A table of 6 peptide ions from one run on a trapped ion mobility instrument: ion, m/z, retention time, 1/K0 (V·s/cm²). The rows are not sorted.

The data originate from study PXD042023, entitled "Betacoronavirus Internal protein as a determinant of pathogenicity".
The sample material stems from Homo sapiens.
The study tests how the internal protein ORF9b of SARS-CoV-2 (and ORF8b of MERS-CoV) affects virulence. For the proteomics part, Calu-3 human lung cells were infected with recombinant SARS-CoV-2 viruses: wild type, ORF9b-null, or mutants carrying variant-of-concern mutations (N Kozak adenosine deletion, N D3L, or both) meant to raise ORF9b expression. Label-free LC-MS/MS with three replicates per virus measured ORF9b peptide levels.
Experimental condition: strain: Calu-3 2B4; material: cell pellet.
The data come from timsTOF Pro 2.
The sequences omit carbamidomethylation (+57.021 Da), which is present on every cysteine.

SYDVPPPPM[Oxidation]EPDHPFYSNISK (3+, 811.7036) RT 35.7 min; 1/K0 = 0.917
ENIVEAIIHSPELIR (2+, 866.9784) RT 49.9 min; 1/K0 = 1.081
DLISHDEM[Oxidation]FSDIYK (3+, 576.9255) RT 37.7 min; 1/K0 = 0.810
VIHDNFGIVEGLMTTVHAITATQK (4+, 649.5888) RT 51.8 min; 1/K0 = 0.897
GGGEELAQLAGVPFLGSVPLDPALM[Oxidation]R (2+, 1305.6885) RT 55.0 min; 1/K0 = 1.327
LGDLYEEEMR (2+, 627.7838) RT 31.0 min; 1/K0 = 0.912